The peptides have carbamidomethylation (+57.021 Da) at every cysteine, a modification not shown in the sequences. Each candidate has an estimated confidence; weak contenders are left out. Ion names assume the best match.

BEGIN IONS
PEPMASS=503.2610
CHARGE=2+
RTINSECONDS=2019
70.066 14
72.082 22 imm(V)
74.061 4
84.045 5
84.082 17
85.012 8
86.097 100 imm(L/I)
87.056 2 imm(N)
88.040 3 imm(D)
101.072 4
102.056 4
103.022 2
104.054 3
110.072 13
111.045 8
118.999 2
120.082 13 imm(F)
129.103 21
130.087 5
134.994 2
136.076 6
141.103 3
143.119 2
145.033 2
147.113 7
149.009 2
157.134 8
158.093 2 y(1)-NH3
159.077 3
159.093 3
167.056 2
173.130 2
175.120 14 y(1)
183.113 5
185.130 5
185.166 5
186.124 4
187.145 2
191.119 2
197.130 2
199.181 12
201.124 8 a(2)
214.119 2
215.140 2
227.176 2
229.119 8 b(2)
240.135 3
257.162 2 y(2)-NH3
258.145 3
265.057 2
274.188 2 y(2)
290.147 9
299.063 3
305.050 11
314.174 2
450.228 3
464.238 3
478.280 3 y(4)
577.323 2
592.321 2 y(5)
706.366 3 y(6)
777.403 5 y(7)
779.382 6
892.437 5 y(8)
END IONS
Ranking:
* LDANNGFVR (99%)
Modifications: none
Elemental formula: C43H68N14O14
Error: +3.5 ppm
Intensity explained: 44%
Measured neutral mass: 1004.507 Da
Residues whose order the peaks leave open: G6-F7

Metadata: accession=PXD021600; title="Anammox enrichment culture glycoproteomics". Organisms in this study: Candidatus Kuenenia stuttgartensis and Candidatus Brocadia sapporoensis. Recorded for this sample: material: enrichment culture biomass. Cleavage enzyme: trypsin. The measurements used Q Exactive as the mass spectrometer and HCD for fragmentation.